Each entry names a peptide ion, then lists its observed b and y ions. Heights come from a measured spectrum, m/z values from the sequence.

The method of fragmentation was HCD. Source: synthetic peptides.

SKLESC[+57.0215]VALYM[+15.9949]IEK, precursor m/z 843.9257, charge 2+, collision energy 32
mz 147.113 rel_int 79 assignment y1 | mz 216.134 rel_int 100 assignment b2 | mz 276.155 rel_int 55 assignment y2 | mz 329.218 rel_int 54 assignment b3
mz 389.239 rel_int 20 assignment y3 | mz 458.261 rel_int 34 assignment b4 | mz 536.275 rel_int 32 assignment y4 | mz 699.338 rel_int 34 assignment y5
mz 800.410 rel_int 16 assignment y13^2+ | mz 804.392 rel_int 13 assignment b7 | mz 812.422 rel_int 80 assignment y6 | mz 875.429 rel_int 20 assignment b8
mz 883.459 rel_int 48 assignment y7 | mz 982.528 rel_int 19 assignment y8 | mz 988.513 rel_int 24 assignment b9 | mz 1142.558 rel_int 18 assignment y9
mz 1229.590 rel_int 56 assignment y10 | mz 1358.633 rel_int 34 assignment y11 | mz 1471.717 rel_int 34 assignment y12 | mz 1540.739 rel_int 19 assignment b13

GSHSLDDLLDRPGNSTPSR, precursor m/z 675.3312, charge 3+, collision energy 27
mz 175.119 rel_int 5 assignment y1 | mz 282.120 rel_int 23 assignment b3 | mz 369.152 rel_int 15 assignment b4 | mz 482.236 rel_int 7 assignment b5
mz 486.254 rel_int 15 assignment y9^2+ | mz 543.768 rel_int 4 assignment y10^2+ | mz 547.283 rel_int 4 assignment y5 | mz 597.263 rel_int 5 assignment b6
mz 600.310 rel_int 7 assignment y11^2+ | mz 605.297 rel_int 4 assignment b11^2+ | mz 656.852 rel_int 28 assignment y12^2+ | mz 712.290 rel_int 7 assignment b7
mz 714.365 rel_int 21 assignment y13^2+ | mz 739.355 rel_int 2 assignment b14^2+ | mz 771.879 rel_int 44 assignment y14^2+ | mz 815.401 rel_int 4 assignment y8
mz 825.374 rel_int 3 assignment b8 | mz 828.421 rel_int 47 assignment y15^2+ | mz 871.937 rel_int 100 assignment y16^2+ | mz 940.466 rel_int 5 assignment y17^2+
mz 1053.485 rel_int 5 assignment b10

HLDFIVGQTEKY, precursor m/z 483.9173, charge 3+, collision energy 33
mz 182.081 rel_int 47 assignment y1 | mz 251.150 rel_int 24 assignment b2 | mz 310.176 rel_int 30 assignment y2 | mz 366.177 rel_int 29 assignment b3
mz 439.219 rel_int 9 assignment y3 | mz 513.246 rel_int 100 assignment b4 | mz 540.266 rel_int 21 assignment y4 | mz 626.330 rel_int 76 assignment b5
mz 668.325 rel_int 8 assignment y5 | mz 725.346 rel_int 43 assignment y6 | mz 782.420 rel_int 5 assignment b7

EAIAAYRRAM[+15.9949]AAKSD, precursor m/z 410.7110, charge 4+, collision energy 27
mz 134.045 rel_int 4 assignment y1 | mz 201.087 rel_int 1 assignment b2 | mz 221.077 rel_int 4 assignment y2 | mz 395.533 rel_int 2 assignment y10^3+
mz 419.212 rel_int 20 assignment y11^3+ | mz 420.209 rel_int 1 assignment y4 | mz 442.891 rel_int 100 assignment y12^3+ | mz 466.259 rel_int 1 assignment b8^2+
mz 480.586 rel_int 39 assignment y13^3+ | mz 504.265 rel_int 8 assignment y14^3+ | mz 619.309 rel_int 1 assignment b6 | mz 646.332 rel_int 1 assignment b12^2+

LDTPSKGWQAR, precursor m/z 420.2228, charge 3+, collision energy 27
mz 175.119 rel_int 5 assignment y1 | mz 229.118 rel_int 27 assignment b2 | mz 246.156 rel_int 4 assignment y2 | mz 330.166 rel_int 3 assignment b3
mz 373.209 rel_int 10 assignment y6^2+ | mz 374.215 rel_int 9 assignment y3 | mz 416.725 rel_int 16 assignment y7^2+ | mz 465.251 rel_int 100 assignment y8^2+
mz 515.775 rel_int 58 assignment y9^2+ | mz 542.775 rel_int 2 assignment b10^2+ | mz 560.294 rel_int 7 assignment y4 | mz 573.289 rel_int 31 assignment y10^2+
mz 617.315 rel_int 38 assignment y5 | mz 745.410 rel_int 10 assignment y6 | mz 832.442 rel_int 18 assignment y7 | mz 929.495 rel_int 8 assignment y8

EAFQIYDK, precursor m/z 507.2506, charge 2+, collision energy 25
mz 147.113 rel_int 21 assignment y1 | mz 201.087 rel_int 21 assignment b2 | mz 262.140 rel_int 44 assignment y2 | mz 333.676 rel_int 7 assignment y5^2+
mz 348.155 rel_int 2 assignment b3 | mz 407.211 rel_int 48 assignment y6^2+ | mz 425.203 rel_int 100 assignment y3 | mz 442.729 rel_int 2 assignment y7^2+
mz 476.214 rel_int 3 assignment b4 | mz 538.287 rel_int 91 assignment y4 | mz 589.298 rel_int 2 assignment b5 | mz 666.346 rel_int 38 assignment y5
mz 752.361 rel_int 1 assignment b6 | mz 813.414 rel_int 34 assignment y6 | mz 884.451 rel_int 4 assignment y7

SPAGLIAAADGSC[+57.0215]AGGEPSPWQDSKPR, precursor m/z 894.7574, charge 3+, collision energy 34
mz 175.119 rel_int 11 assignment y1 | mz 185.092 rel_int 36 assignment b2 | mz 256.129 rel_int 17 assignment b3 | mz 272.172 rel_int 43 assignment y2
mz 313.151 rel_int 43 assignment b4 | mz 400.267 rel_int 9 assignment y3 | mz 426.235 rel_int 45 assignment b5 | mz 458.735 rel_int 3 assignment y7^2+
mz 487.299 rel_int 52 assignment y4 | mz 507.262 rel_int 43 assignment y8^2+ | mz 539.319 rel_int 18 assignment b6 | mz 550.778 rel_int 7 assignment y9^2+
mz 599.304 rel_int 18 assignment y10^2+ | mz 602.326 rel_int 23 assignment y5 | mz 610.356 rel_int 13 assignment b7 | mz 681.393 rel_int 14 assignment b8
mz 692.336 rel_int 2 assignment y12^2+ | mz 720.847 rel_int 3 assignment y13^2+ | mz 730.384 rel_int 22 assignment y6 | mz 752.430 rel_int 6 assignment b9
mz 756.365 rel_int 3 assignment y14^2+ | mz 867.457 rel_int 5 assignment b10 | mz 908.408 rel_int 10 assignment y17^2+ | mz 916.464 rel_int 10 assignment y7
mz 924.479 rel_int 3 assignment b11 | mz 965.921 rel_int 3 assignment y18^2+ | mz 1001.440 rel_int 5 assignment y19^2+ | mz 1011.511 rel_int 3 assignment b12
mz 1013.516 rel_int 47 assignment y8 | mz 1036.958 rel_int 4 assignment y20^2+ | mz 1072.477 rel_int 8 assignment y21^2+ | mz 1100.548 rel_int 13 assignment y9
mz 1129.019 rel_int 4 assignment y22^2+ | mz 1185.561 rel_int 2 assignment y23^2+ | mz 1197.601 rel_int 100 assignment y10 | mz 1214.072 rel_int 2 assignment y24^2+
mz 1249.590 rel_int 2 assignment y25^2+ | mz 1326.644 rel_int 7 assignment y11 | mz 1383.665 rel_int 9 assignment y12 | mz 1440.687 rel_int 22 assignment y13
mz 1511.724 rel_int 11 assignment y14 | mz 1671.754 rel_int 3 assignment y15 | mz 1815.808 rel_int 2 assignment y17